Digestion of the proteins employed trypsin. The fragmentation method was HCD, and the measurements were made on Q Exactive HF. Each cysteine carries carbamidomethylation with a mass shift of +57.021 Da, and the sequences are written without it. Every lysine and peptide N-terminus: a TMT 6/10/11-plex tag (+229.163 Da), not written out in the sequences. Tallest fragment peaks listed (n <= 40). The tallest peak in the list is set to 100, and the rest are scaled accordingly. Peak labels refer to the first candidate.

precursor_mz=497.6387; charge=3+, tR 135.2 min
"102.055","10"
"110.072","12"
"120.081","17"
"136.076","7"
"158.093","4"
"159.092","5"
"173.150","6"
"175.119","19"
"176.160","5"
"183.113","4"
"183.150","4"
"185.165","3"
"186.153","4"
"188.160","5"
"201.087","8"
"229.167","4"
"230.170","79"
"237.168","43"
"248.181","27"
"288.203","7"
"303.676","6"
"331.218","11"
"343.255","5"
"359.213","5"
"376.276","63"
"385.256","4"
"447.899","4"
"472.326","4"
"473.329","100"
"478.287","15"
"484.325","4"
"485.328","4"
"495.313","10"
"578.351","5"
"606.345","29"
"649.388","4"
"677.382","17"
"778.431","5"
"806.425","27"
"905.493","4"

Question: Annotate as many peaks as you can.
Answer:
473.329 y2
230.170 cleaved tag
376.276 y1
237.168 y2 2+
606.345 b3
806.425 b5
120.081 F immonium
677.382 b4
478.287 b2
331.218 b1
102.055 E immonium
201.087 internal AE
578.351 a3
778.431 a5
905.493 b6
649.388 a4

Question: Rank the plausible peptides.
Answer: TFQAEVLPK - very high

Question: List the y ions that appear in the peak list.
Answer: y1 and y2.

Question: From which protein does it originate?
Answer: MAPEG family protein (EHUX00137_LOCUS33290, A0A6V2UD34), residues 207 to 215.